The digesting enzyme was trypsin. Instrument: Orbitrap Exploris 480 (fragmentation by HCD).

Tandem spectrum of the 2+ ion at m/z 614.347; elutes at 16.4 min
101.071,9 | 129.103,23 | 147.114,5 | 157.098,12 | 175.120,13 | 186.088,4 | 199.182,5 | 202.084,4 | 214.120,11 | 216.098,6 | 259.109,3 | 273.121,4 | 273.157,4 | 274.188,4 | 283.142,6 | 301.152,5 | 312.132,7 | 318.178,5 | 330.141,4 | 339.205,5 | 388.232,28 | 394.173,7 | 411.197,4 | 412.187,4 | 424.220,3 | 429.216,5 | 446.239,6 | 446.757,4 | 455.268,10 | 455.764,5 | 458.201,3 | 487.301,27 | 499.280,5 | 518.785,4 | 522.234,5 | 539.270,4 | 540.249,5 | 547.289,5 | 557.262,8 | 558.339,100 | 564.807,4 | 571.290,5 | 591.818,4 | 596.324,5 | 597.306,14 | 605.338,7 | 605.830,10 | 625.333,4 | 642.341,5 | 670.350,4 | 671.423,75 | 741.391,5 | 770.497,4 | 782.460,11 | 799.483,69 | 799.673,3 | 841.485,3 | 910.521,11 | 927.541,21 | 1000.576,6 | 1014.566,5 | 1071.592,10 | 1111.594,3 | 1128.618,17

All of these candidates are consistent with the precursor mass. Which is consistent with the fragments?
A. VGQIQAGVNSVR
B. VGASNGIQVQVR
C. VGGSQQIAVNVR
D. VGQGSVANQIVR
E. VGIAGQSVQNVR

C fits best. b and y ions with a match: 6 for A, 8 for B, 17 for C, 8 for D and 7 for E.

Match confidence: confident, 99%
Interpreted peaks: Imm-Q = 101.071; a2 = 129.103; b2 = 157.098; y1 = 175.120; internal-GGS = 202.084; b3 = 214.120; internal-SQ = 216.098; internal-GSQ = 273.121; a4 = 273.157; y2 = 274.188; b4-18 = 283.142; b4 = 301.152; internal-GGSQ = 330.141; y3 = 388.232; b5-18 = 411.197; b5-17 = 412.187; y8-17^2 = 455.764; y4 = 487.301; y9-17^2 = 499.280; b6-17 = 540.249; y5 = 558.339; y11^2 = 564.807; prec-18^2 = 605.338; prec-17^2 = 605.830; b7 = 670.350; y6 = 671.423; b8 = 741.391; y7-17 = 782.460; y7 = 799.483; y8-17 = 910.521; y8 = 927.541; y9 = 1014.566; y10 = 1071.592; y11-17 = 1111.594; y11 = 1128.618